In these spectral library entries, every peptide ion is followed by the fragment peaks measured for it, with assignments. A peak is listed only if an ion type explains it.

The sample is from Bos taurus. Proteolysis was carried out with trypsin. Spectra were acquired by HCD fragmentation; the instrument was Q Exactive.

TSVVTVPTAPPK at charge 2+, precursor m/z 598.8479
147.113 25 y1+
161.093 11 a2+
169.134 8 internal-VP-CO
171.077 14 b2-H2O+
171.149 20 internal-VV-CO
173.128 10 internal-VT-CO
189.088 18 b2+
197.128 13 internal-VP
199.144 7 internal-VV
201.124 19 internal-VT
226.155 10 y2-H2O+
244.166 100 y2+
270.144 57 b3-H2O+
288.155 24 b3+
341.219 64 y3+
412.258 7 y4+
470.265 8 b5-H2O+
610.356 63 y6+
709.426 11 y7+
810.472 64 y8+
909.545 55 y9+
1008.611 7 y10+
Conf.: secure, 99%

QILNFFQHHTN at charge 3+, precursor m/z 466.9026
214.156 63 a2+
224.139 38 b2-H2O+
234.105 22 y2+
353.155 22 y3-H2O+
371.167 43 y3+
451.269 82 b4-H2O+
456.713 22 y7-H2O++
460.899 51 precursor-H2O+++
508.226 43 y4+
514.228 46 y8-NH3++
522.738 43 y8++
523.238 46 y8++ isotope
570.772 27 y9-NH3++
579.282 50 y9++
598.336 100 b5-H2O+
618.273 28 y5-H2O+
619.264 53 y5-NH3+
636.281 31 y5+
765.347 23 y6-H2O+
783.363 62 y6+
930.415 31 y7+
Conf.: secure, 99%

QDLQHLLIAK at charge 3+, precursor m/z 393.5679
147.113 100 y1+
200.140 12 y2-H2O+
201.124 28 y2-NH3+
218.150 48 y2+
302.646 28 b5-H2O++
331.234 22 y3+
347.734 19 y6++
359.186 25 b6-H2O++
387.565 22 precursor-H2O+++
403.254 37 y7-NH3++
415.730 20 b7-H2O++
444.319 33 y4+
467.227 23 b4-H2O+
557.401 25 y5+
604.287 19 b5-H2O+
605.274 31 b5-NH3+
694.458 19 y6+
718.354 18 b6-NH3+
831.440 18 b7-NH3+
Conf.: secure, 99%